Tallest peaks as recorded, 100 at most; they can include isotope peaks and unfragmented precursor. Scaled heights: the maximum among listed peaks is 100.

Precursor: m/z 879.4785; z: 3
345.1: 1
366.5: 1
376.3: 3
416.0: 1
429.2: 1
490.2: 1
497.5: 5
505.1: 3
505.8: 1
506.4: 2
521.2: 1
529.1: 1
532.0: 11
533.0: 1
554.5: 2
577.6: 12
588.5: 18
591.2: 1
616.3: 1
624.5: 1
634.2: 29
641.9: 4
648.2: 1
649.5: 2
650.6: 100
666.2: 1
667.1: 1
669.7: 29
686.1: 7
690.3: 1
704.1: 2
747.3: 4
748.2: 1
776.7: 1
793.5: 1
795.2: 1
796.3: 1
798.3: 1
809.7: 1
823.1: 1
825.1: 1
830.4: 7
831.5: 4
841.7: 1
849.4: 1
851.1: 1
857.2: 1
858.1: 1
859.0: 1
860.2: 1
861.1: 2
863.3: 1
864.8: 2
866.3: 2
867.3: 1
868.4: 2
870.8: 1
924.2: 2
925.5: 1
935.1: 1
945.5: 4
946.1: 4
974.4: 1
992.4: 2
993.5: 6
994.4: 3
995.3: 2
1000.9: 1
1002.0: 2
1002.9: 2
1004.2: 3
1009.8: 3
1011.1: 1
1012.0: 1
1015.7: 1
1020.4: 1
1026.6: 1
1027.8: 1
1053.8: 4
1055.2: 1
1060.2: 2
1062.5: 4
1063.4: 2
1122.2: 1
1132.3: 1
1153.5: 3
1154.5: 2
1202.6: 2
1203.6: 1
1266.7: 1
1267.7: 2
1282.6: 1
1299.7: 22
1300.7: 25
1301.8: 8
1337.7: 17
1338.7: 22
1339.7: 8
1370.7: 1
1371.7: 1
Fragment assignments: {"376.3": "y1", "634.2": "y3", "650.6": "y9++", "669.7": "b9++", "686.1": "y10++", "747.3": "y4", "748.2": "y4 iso1", "830.4": "b5", "831.5": "b5 iso1", "945.5": "b14++", "992.4": "y6", "1153.5": "b7", "1154.5": "b7 iso1", "1202.6": "y8", "1203.6": "y8 iso1", "1299.7": "y9", "1337.7": "b9"}
Possible sequences: {"[TMT6plex]-YQLPVYC[Carbamidomethyl]LAPPINMIEEK[TMT6plex]": "secure, 99%"}
Elemental formula: C116[13C]8H196N24[15N]2O32S2 | Calculated monoisotopic mass: 2635.4159 Da | Precursor mass error: -0.9 ppm | Cleavages seen: 9 of 17 | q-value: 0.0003 | Source protein: Ubiquitin domain-containing protein 2 (UBTD2, Q8WUN7) | Position in protein: 116-133 | Protein's organism: Homo sapiens | Observed mass: 2635.414 Da

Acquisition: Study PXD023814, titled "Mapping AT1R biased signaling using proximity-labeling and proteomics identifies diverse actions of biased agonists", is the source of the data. The specimen is from Homo sapiens. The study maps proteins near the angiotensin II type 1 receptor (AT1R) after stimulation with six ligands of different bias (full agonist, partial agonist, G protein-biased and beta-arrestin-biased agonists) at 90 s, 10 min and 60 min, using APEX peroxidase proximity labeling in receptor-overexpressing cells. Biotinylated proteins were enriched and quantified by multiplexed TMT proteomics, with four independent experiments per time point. Recorded for this sample: material: cells (streptavidin-enriched proximity-labeled proteins); genotype: doxycycline-inducible AT1R-APEX overexpression; extract: biotin-streptavidin enrichment; method: TMT multiplexed labeling, Orbitrap. The peptides come from proteins digested with trypsin. Ion dissociation was performed by CID. The fragment scans are low resolution (about ±0.5 m/z).